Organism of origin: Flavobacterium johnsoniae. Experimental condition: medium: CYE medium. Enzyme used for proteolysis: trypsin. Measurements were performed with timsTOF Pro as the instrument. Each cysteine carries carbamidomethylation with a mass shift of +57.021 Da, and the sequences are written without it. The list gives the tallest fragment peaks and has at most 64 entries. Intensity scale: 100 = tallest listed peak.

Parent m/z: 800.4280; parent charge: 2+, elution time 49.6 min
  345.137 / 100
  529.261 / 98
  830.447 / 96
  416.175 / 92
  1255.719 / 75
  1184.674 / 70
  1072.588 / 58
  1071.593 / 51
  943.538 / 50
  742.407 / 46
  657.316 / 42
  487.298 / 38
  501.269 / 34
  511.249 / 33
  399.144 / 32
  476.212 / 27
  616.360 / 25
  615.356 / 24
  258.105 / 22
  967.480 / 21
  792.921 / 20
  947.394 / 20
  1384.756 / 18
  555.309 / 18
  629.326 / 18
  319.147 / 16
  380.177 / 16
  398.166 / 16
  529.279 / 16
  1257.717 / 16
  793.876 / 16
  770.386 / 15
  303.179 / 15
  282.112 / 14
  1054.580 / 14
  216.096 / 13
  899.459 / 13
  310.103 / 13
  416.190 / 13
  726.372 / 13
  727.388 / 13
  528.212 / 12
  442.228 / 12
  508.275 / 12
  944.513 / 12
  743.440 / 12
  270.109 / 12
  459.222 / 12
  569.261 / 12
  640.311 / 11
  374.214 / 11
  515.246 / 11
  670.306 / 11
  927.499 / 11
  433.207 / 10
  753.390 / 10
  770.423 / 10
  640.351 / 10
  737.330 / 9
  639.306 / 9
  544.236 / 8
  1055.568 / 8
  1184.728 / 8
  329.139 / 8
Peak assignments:
  345.137 b3
  529.261 b5
  830.447 y7
  416.175 b4
  1255.719 y11
  1184.674 y10
  1072.588 y9 iso1
  1071.593 y9
  943.538 y8
  657.316 b6
  487.298 y4
  501.269 a5
  511.249 b5-H2O
  399.144 b4-NH3
  615.356 y5
  967.480 b9-H2O
  1384.756 y12
  629.326 a6
  398.166 b4-H2O
  303.179 y2
  1054.580 y9-NH3
  216.096 b2
  442.228 internal QEAI
  374.214 y3
  753.390 b7-NH3
  639.306 b6-H2O
ID: SQEAIQLSQQLAQR
Confidence: 99%
Alternative assignments: none
Modifications: none | Theoretical neutral mass: 1598.8376 Da | Precursor mass error: +2.4 ppm | Share of listed intensity explained: 66% | Backbone bonds with an ion: 10 of 13 | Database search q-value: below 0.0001 | Protein: Chaperone protein ClpB (clpB, A0A1J7CHJ3) | Organism: Flavobacterium johnsoniae | Neutral mass: 1598.841 Da | Order not shown by the fragments: S1-Q2, S8-Q9, Q13-R14